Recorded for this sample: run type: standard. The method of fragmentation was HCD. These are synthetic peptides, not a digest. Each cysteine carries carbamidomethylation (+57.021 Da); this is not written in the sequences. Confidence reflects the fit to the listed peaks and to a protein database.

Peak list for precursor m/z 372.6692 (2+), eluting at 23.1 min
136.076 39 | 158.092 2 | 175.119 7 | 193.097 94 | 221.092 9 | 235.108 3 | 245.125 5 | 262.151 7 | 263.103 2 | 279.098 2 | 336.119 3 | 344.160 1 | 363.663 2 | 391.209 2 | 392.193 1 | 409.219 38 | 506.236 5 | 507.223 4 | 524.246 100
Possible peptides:
1. GYDFSR (confidence 99%)
Calculated monoisotopic mass: 743.3239 Da
Measured neutral mass: 743.324 Da
Order taken from the database: none
Interpreted peaks: y4 at 524.246; a2 at 193.097; imm Y at 136.076; y3 at 409.219; b2 at 221.092; y1 at 175.119; y2 at 262.151; y2-NH3 at 245.125; y4-H2O at 506.236; y4-NH3 at 507.223; int. FS at 235.108; b3 at 336.119; int. YD at 279.098; precursor-H2O²⁺ at 363.663; int. DF at 263.103; y3-H2O at 391.209; y1-NH3 at 158.092; y3-NH3 at 392.193; y5²⁺ at 344.160